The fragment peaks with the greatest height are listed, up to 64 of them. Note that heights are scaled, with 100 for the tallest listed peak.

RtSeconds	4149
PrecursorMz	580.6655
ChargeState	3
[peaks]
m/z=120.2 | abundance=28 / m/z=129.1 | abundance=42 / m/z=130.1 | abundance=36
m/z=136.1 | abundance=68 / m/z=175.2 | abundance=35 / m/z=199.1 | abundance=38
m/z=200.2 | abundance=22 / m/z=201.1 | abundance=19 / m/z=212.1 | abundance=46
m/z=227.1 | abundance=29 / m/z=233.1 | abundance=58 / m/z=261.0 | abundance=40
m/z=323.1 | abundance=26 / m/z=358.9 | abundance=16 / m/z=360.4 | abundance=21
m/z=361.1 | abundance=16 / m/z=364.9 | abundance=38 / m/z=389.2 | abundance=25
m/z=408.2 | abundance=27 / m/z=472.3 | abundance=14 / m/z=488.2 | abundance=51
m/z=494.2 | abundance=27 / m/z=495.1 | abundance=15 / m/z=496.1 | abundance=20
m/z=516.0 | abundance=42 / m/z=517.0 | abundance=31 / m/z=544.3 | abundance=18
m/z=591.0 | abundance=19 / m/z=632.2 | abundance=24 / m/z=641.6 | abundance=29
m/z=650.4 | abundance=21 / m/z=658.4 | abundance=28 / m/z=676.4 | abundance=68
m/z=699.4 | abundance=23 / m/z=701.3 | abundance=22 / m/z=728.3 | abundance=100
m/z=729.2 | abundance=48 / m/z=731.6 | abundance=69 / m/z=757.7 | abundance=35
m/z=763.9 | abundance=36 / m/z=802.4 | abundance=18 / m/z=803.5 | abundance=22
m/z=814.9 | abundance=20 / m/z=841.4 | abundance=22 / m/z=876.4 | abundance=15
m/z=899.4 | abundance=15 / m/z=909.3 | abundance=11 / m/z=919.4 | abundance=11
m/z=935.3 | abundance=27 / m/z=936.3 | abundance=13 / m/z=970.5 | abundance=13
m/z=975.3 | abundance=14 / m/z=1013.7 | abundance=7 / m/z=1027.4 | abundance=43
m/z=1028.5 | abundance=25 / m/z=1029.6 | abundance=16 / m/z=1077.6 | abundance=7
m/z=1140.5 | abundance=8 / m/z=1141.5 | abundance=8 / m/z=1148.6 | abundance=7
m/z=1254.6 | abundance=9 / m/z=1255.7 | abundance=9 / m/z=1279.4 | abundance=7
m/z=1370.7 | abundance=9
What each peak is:
- 175.2: y1
- 544.3: y5
- 728.3: y7
- 364.9: y7++
- 841.4: y8
- 970.5: y9
- 1027.4: y10
- 1140.5: y11
- 1254.6: y12
- 676.4: y13++
- 494.2: y14+++
- 261.0: b2
- 389.2: b3
- 899.4: b8
- 233.1: a2
- 361.1: a3
- 729.2: y7 13C
- 1028.5: y10 13C
Candidate sequences:
1. FIQPNIGELPSALKGR [0.99]
Formula: C79H130N22O22
Share of listed intensity explained: 35%
Bonds covered: 10 of 15
Neutral mass: 1738.975 Da

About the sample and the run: The sample was prepared from Xenopus laevis. Experimental condition: material: egg extract; extract: biotinylated H3.3 N-terminal tail peptide pull-down, streptavidin beads. For digestion, trypsin was used. Acquisition details: instrument Orbitrap Fusion, fragmentation HCD. Low-resolution MS/MS; allow 0.5 m/z on fragment masses.